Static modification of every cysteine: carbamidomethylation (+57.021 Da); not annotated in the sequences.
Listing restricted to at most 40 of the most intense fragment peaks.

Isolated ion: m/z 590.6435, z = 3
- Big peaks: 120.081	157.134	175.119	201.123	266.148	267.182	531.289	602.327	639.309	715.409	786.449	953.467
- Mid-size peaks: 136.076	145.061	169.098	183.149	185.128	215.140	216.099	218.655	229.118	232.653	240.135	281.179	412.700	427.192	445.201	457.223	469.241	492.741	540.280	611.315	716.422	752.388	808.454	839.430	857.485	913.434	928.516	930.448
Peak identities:
  175.119 y1 +R
  531.289 y5
  266.148 y5++
  602.327 y6 +A
  715.409 y7 +L
  786.449 y8 +A
  857.485 y9 +A
  928.516 y10 +A
  145.061 b2 +SG
  216.099 b3 +A
  445.201 b6 +SAA
  913.434 b12
  427.192 b6-H2O
  157.134 int AL-CO
  169.098 int AP
  185.128 int AL
  240.135 int AAP
  469.241 int PAASAA
Plausible peptides: {"SGASAAPAASAAAALAPSATR": "99%"}
Modified residues: none
Calculated mass: 1768.9068 Da
Error: +1.1 ppm
Intensity explained: 55%
Bonds covered: 10 of 20
Protein match: Centromere protein V (CENPV, Q7Z7K6)
Position in protein: 21-41

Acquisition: Species sampled: Homo sapiens. Conditions of this sample: method: Q Exactive, LC-MS/MS. Dissociation method: HCD.